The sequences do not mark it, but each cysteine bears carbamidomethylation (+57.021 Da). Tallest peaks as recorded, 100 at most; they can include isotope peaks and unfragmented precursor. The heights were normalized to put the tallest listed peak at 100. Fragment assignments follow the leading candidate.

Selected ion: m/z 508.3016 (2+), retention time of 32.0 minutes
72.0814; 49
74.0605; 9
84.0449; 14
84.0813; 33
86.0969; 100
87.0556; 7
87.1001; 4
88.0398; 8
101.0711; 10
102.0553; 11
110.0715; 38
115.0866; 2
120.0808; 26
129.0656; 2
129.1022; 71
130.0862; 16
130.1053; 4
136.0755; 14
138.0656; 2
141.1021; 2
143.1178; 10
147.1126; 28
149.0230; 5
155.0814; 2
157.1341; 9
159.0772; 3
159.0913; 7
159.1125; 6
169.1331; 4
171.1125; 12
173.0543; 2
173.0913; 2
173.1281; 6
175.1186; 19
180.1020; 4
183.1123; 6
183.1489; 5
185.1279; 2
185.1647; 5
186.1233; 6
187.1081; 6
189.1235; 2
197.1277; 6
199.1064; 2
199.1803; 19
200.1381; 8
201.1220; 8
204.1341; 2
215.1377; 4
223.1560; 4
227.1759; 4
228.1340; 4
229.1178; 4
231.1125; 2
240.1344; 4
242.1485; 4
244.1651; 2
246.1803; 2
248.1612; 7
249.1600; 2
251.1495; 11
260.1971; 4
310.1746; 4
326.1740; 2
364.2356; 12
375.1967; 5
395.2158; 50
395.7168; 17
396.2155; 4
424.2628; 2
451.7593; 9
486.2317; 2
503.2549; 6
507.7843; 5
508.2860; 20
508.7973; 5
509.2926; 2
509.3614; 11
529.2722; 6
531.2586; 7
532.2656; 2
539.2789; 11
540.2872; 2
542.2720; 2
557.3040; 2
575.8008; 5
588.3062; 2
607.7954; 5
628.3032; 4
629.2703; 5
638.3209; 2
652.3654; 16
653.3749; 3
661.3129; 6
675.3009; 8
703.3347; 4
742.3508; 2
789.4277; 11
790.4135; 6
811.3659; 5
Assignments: 147.1126 [y1]; 248.1612 [y2]; 539.2789 [y4]; 652.3654 [y5]; 789.4277 [y6]; 395.2158 [y6++]; 451.7593 [y7++]; 227.1759 [b2]; 364.2356 [b3]; 129.1022 [y1-H2O]; 130.0862 [y1-NH3]; 199.1803 [a2]; 542.2720 [int HLYQ]; 74.0605 [T immonium]; 84.0449 [Q-NH3 immonium]; 84.0813 [K-NH3 immonium]; 86.0969 [L/I immonium]; 101.0711 [Q immonium]; 110.0715 [H immonium]; 136.0755 [Y immonium]; 87.1001 [L/I immonium iso1]; 130.1053 [y1-H2O iso1]; 395.7168 [y6++ iso1]; 396.2155 [y6++ iso2]; 540.2872 [y4 iso1]; 653.3749 [y5 iso1]
Hits:
#1 LLHLYQTK (confident, 99%)
PTMs: none
Chemical formula: C48H78N12O12
Calculated monoisotopic mass: 1014.5862 Da
Error: +2.4 ppm
Explained intensity: 54%
Bonds covered: 6 of 7
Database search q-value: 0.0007
Protein match: DAD domain-containing protein (A0A7M7M662)
Residues: 1183-1190
Organism: Nasonia vitripennis
Order not shown by the fragments: Y5-Q6

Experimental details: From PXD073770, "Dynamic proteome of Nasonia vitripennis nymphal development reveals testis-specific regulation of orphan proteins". Source species: Nasonia vitripennis. The protease here was trypsin. Data were collected on Q Exactive HF.